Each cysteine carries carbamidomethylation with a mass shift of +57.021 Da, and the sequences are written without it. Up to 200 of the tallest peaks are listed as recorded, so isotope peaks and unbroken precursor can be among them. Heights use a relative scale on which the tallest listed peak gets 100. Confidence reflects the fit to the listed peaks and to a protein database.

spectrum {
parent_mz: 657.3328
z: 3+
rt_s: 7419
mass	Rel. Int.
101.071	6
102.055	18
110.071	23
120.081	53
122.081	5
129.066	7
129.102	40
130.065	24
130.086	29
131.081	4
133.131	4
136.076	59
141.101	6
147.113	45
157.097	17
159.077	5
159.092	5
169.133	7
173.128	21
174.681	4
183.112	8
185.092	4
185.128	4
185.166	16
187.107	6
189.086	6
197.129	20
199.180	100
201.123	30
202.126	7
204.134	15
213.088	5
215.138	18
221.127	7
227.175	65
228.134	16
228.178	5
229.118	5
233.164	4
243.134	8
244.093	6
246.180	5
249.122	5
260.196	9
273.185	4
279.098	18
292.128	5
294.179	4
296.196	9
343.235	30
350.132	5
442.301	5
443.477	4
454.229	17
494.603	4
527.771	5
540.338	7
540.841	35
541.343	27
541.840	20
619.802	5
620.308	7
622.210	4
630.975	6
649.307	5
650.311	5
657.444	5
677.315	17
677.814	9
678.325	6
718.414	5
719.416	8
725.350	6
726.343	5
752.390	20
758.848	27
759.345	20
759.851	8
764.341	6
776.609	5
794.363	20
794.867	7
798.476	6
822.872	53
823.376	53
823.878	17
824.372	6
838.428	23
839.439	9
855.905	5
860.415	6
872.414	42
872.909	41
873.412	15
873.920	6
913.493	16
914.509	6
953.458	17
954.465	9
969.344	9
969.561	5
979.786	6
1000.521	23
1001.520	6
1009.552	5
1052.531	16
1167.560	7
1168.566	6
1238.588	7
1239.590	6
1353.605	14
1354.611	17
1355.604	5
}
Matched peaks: 101.071 = internal GA-CO | 129.066 = internal GA | 129.102 = y1-H2O | 130.086 = y1-NH3 | 136.076 = Y immonium | 147.113 = y1 | 157.097 = internal VG | 187.107 = y2-NH3 | 199.180 = a2 | 201.123 = internal DI-CO | 202.126 = internal DI-CO 13C | 204.134 = y2 | 227.175 = b2 | 228.134 = internal VGA | 228.178 = b2 13C | 229.118 = internal DI | 279.098 = internal YD | 292.128 = internal GAY | 350.132 = internal AYD | 454.229 = y4 | 619.802 = y11 2+ | 620.308 = y11 2+ 13C | 677.315 = y12 2+ | 677.814 = y12 2+ 13C | 725.350 = y6 | 758.848 = y13 2+ | 759.345 = y13 2+ 13C | 759.851 = y13 2+ 13C2 | 794.363 = y14 2+ | 794.867 = y14 2+ 13C | 822.872 = y15 2+ | 823.376 = y15 2+ 13C | 823.878 = y15 2+ 13C2 | 838.428 = y7 | 839.439 = y7 13C | 872.414 = y16 2+ | 872.909 = y16 2+ 13C | 873.412 = y16 2+ 13C2 | 873.920 = y16 2+ 13C3 | 953.458 = y8 | 954.465 = y8 13C | 1052.531 = y9 | 1167.560 = y10 | 1168.566 = y10 13C | 1238.588 = y11 | 1239.590 = y11 13C | 1353.605 = y12 | 1354.611 = y12 13C | 1355.604 = y12 13C2
Leading candidate: LLVGAYDADVDIRDYSGK
Certainty: secure
Chemical formula: C87H136N22O30
Calculated mass: 1968.9793 Da
Matched intensity: 61%
From protein: Ankyrin repeat domain-containing protein SOWAHC (SOWAHC, Q53LP3)
Position in protein: 359-376
Species: Homo sapiens
Observed mass: 1968.977 Da
Residues whose order the peaks leave open: R13-D14, Y15-S16

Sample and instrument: The sample derives from Homo sapiens. Cleavage enzyme: trypsin. Fragmented using HCD.